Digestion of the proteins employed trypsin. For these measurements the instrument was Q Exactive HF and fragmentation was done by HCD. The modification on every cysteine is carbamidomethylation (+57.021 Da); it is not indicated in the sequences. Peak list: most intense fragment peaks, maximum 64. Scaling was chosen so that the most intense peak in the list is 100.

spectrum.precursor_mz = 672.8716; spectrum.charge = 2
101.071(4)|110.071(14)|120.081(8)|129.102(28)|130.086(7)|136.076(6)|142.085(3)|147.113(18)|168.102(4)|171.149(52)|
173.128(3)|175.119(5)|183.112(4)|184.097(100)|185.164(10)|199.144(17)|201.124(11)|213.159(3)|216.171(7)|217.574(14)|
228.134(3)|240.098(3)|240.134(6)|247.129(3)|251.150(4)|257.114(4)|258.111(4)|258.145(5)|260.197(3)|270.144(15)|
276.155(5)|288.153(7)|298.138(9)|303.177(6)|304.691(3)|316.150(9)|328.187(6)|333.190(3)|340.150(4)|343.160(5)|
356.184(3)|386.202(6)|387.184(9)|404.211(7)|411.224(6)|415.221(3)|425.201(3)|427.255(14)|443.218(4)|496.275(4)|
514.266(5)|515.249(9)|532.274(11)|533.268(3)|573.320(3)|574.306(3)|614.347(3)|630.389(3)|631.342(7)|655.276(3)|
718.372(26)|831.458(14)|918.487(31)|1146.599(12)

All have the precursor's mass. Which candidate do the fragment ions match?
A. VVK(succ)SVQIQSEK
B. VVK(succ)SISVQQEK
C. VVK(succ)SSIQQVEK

(B)
Count the b and y ions that match: 7 for A, 11 for B and 8 for C.

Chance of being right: 0.90
Marked peaks: Imm-Q at 101.071, y1-H2O at 129.102, y1-NH3 at 130.086, y1 at 147.113, a2 at 171.149, int SI-CO at 173.128, int SI-H2O at 183.112, b2 at 199.144, int SI at 201.124, int VQ at 228.134, int QE-H2O at 240.098, int QE at 258.111, y2-H2O at 258.145, int SIS-H2O at 270.144, y2 at 276.155, int SIS at 288.153, int K(succ)S-H2O at 298.138, int K(succ)S at 316.150, int VK(succ) at 328.187, y3-H2O at 386.202, y3-NH3 at 387.184, y3 at 404.211, int VK(succ)S at 415.221, b3 at 427.255, b4-H2O at 496.275, y4-H2O at 514.266, y4-NH3 at 515.249, y4 at 532.274, y5 at 631.342, y6 at 718.372, y7 at 831.458, y8 at 918.487, y9 at 1146.599